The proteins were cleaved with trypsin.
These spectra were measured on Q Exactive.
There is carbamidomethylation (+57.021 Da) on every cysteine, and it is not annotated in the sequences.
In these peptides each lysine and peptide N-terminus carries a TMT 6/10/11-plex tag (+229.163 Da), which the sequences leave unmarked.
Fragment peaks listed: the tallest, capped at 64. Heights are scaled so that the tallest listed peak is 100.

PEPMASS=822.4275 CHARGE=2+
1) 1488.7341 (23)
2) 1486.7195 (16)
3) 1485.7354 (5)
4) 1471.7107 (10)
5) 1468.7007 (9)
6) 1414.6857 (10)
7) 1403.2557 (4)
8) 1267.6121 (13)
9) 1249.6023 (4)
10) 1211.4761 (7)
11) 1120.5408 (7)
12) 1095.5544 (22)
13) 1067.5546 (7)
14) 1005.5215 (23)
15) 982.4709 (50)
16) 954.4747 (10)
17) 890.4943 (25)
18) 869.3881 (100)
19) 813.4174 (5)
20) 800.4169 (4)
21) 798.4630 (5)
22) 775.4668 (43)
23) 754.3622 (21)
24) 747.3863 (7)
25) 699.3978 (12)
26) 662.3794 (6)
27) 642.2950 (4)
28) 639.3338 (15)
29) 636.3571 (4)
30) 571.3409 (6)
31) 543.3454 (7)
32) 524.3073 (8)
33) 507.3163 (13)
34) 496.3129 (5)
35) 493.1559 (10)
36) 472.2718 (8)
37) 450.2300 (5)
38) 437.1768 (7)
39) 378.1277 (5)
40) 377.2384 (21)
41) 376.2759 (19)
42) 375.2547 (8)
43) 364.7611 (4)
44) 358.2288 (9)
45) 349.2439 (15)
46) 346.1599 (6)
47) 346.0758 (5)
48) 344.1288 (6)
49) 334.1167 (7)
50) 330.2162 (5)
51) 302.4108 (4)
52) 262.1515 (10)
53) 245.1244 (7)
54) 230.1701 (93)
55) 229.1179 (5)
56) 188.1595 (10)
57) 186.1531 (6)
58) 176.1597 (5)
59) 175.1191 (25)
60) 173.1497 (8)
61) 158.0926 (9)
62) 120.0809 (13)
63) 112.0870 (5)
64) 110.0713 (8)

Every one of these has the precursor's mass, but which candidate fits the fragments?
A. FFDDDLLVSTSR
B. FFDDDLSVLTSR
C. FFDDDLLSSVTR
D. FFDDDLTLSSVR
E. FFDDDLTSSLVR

Best fit: A
Series b and y, matched ions: 16 for A, 14 for B, 14 for C, 13 for D and 13 for E.

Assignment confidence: 0.99
Peaks accounted for: 869.3881 -> b(5)+, 230.1701 -> intact tag, 982.4709 -> b(6)+, 775.4668 -> y(7)+, 890.4943 -> y(8)+, 175.1191 -> y(1)+, 1005.5215 -> y(9)+, 1095.5544 -> b(7)+, 377.2384 -> b(1)+, 754.3622 -> b(4)+, 639.3338 -> b(3)+, 349.2439 -> a(1)+, 120.0809 -> immonium F, 1267.6121 -> y(11)+, 493.1559 -> internal-FDDD, 954.4747 -> a(6)+, 262.1515 -> y(2)+, 158.0926 -> y(1)-NH3+, 524.3073 -> b(2)+, 1120.5408 -> y(10)+, 1067.5546 -> a(7)+, 245.1244 -> y(2)-NH3+, 662.3794 -> y(6)+, 496.3129 -> a(2)+, 450.2300 -> y(4)+, 813.4174 -> precursor-H2O++, 112.0870 -> immonium R-NH3, 378.1277 -> internal-FDD, 229.1179 -> internal-DL, 1249.6023 -> y(11)-H2O+